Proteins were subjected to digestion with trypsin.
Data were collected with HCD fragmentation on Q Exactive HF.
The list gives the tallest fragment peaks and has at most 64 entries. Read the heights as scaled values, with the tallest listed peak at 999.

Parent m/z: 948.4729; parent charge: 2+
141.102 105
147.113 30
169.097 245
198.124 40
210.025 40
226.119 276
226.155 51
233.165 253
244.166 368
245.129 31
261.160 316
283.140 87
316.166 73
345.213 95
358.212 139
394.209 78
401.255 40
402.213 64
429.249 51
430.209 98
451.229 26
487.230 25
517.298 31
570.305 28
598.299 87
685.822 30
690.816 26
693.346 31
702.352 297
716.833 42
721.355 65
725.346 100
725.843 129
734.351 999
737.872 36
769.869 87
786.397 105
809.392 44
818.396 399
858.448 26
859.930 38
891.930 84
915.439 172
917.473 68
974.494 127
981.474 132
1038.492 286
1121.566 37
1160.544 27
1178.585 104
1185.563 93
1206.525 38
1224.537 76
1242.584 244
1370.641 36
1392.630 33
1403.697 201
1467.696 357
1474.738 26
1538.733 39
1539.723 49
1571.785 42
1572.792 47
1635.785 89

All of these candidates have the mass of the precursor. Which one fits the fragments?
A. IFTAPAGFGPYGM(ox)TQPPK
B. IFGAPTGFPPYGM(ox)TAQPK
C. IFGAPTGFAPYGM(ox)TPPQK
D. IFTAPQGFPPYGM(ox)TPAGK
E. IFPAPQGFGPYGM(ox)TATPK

E (IFPAPQGFGPYGM(ox)TATPK). b and y ions with a match: 6 for A, 6 for B, 5 for C, 5 for D and 22 for E.

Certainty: confident, 99%
Annotation: 141.102 is internal PA-CO, 147.113 is y1, 169.097 is internal PA, 198.124 is internal PQ-CO, 226.119 is internal PQ, 226.155 is y2-H2O, 233.165 is a2, 244.166 is y2, 245.129 is internal FP, 261.160 is b2, 283.140 is internal PQG, 316.166 is internal FPA, 345.213 is y3, 358.212 is b3, 394.209 is internal PAPQ, 401.255 is a4, 429.249 is b4, 430.209 is internal PQGF, 451.229 is internal PAPQG, 487.230 is internal PQGFG, 517.298 is y5, 598.299 is internal PAPQGF, 685.822 is y13++, 702.352 is y14-CH4SO++, 721.355 is y7, 725.346 is y14-H2O++, 725.843 is y14-NH3++, 734.351 is y14++, 737.872 is y15-CH4SO++, 769.869 is y15++, 786.397 is y16-CH4SO++, 809.392 is y16-H2O++, 818.396 is y16++, 858.448 is b8, 859.930 is y17-CH4SO++, 891.930 is y17++, 917.473 is y9-CH4SO, 974.494 is y10-CH4SO, 981.474 is y9, 1038.492 is y10, 1121.566 is y11-CH4SO, 1178.585 is y12-CH4SO, 1185.563 is y11, 1242.584 is y12, 1370.641 is y13, 1403.697 is y14-CH4SO, 1467.696 is y14, 1474.738 is y15-CH4SO, 1538.733 is y15, 1571.785 is y16-CH4SO, 1572.792 is y16-CH4SO M+1, 1635.785 is y16